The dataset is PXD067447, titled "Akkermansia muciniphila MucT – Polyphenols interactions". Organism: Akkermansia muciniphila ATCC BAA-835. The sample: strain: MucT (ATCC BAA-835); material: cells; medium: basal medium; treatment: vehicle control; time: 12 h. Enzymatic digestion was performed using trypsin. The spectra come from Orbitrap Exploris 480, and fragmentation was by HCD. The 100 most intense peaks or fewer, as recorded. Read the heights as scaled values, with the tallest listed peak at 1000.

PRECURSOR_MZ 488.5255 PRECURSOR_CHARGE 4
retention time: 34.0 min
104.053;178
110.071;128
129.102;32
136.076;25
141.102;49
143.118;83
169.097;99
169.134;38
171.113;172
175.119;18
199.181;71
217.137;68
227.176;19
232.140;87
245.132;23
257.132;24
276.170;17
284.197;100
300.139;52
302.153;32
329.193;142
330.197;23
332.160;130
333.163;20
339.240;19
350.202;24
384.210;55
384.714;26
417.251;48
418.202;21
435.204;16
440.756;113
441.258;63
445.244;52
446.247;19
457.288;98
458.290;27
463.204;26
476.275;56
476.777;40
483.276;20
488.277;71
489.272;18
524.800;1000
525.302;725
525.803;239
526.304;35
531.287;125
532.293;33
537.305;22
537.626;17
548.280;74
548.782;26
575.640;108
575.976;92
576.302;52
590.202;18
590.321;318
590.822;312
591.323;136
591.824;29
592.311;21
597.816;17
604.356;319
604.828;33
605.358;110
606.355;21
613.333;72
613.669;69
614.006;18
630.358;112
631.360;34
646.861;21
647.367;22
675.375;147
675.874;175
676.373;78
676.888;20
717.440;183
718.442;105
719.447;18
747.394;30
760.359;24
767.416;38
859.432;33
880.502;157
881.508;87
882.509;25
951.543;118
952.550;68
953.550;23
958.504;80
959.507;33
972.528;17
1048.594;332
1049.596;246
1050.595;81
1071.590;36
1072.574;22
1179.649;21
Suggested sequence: LLDYIRPDVVHVLADGR (confidence 99%)
Modified residues: none; Calculated monoisotopic mass: 1950.0687 Da; Error: +2.1 ppm; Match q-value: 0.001; Protein: FeS assembly ATPase SufC (Amuc_0487, B2UNV5); Location: 206-222; Species: Akkermansia muciniphila
Annotation: 175.119 (y1), 232.140 (y2), 418.202 (y4), 531.287 (y5), 630.358 (y6), 767.416 (y7), 384.210 (y7(2+)), 483.276 (y9(2+)), 445.244 (y12(3+)), 537.305 (y14(3+)), 575.640 (y15(3+)), 613.333 (y16(3+)), 227.176 (b2), 199.181 (a2), 110.071 (H immonium), 136.076 (Y immonium), 384.714 (y7(2+) iso1), 532.293 (y5 iso1), 575.976 (y15(3+) iso1), 613.669 (y16(3+) iso1), 614.006 (y16(3+) iso2), 631.360 (y6 iso1)
Probably co-isolated: IGIMPAYIFKPGR, charge 3, m/z 488.28; its peaks: 171.113 (b2), 284.197 (b3), 329.193 (y3), 457.288 (y4), 604.356 (y5), 717.440 (y6), 880.502 (y7), 951.543 (y8), 1048.594 (y9)